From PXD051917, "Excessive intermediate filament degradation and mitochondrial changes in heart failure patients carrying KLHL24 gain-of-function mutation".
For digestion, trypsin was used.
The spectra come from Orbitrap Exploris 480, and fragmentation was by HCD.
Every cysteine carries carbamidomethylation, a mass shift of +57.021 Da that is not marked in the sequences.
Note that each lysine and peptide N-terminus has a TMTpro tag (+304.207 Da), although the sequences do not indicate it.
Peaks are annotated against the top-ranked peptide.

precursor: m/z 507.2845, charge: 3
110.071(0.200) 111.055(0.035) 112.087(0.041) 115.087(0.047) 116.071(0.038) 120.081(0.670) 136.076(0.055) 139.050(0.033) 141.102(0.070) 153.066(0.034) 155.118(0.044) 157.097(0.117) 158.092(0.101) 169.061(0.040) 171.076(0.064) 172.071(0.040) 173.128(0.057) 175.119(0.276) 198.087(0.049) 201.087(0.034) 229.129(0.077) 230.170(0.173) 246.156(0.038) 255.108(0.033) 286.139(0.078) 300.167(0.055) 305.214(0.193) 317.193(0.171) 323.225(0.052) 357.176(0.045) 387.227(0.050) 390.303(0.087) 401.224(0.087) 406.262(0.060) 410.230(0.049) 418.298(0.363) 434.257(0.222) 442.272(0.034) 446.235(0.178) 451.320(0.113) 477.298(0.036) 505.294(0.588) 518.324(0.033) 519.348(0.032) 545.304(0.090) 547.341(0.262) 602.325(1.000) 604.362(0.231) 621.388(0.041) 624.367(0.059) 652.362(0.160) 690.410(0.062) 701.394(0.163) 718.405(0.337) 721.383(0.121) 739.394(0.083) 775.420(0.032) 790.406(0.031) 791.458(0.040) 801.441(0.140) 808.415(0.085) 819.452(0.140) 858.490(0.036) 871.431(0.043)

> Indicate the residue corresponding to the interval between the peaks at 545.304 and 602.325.
The gap amounts to 57.021; the matching residue is glycine (G) at residue mass 57.021.

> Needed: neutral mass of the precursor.
1518.832 Da, from (m/z − 1.00728) × 3.

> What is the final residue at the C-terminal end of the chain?
It is arginine (R).

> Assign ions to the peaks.
175.119 -> y1 | 246.156 -> y2 | 317.193 -> y3 | 446.235 -> y4 | 545.304 -> y5 | 602.325 -> y6 | 701.394 -> y7 | 418.298 -> b1 | 547.341 -> b2 | 604.362 -> b3 | 718.405 -> b4 | 819.452 -> b5 | 158.092 -> y1-NH3 | 229.129 -> y2-NH3 | 300.167 -> y3-NH3 | 801.441 -> b5-H2O | 390.303 -> a1 | 519.348 -> a2 | 690.410 -> a4 | 791.458 -> a5 | 157.097 -> internal VG | 172.071 -> internal GN | 201.087 -> internal EA | 286.139 -> internal GVE | 357.176 -> internal GVEA | 112.087 -> imm. R-NH3 | 305.214 -> cleaved tag

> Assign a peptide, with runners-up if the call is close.
LEGNTVGVEAAR
Confidence: 0.99

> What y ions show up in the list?
y1, y2, y3, y4, y5, y6 and y7.

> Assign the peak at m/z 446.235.
m/z 446.235 is identified as y4, representing the last 4 residues (EAAR), charge 1+.

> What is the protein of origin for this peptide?
Ran GTPase-activating protein 1 (RANGAP1, P46060), residues 56 to 67.

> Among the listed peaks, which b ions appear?
b1, b2, b3, b4 and b5.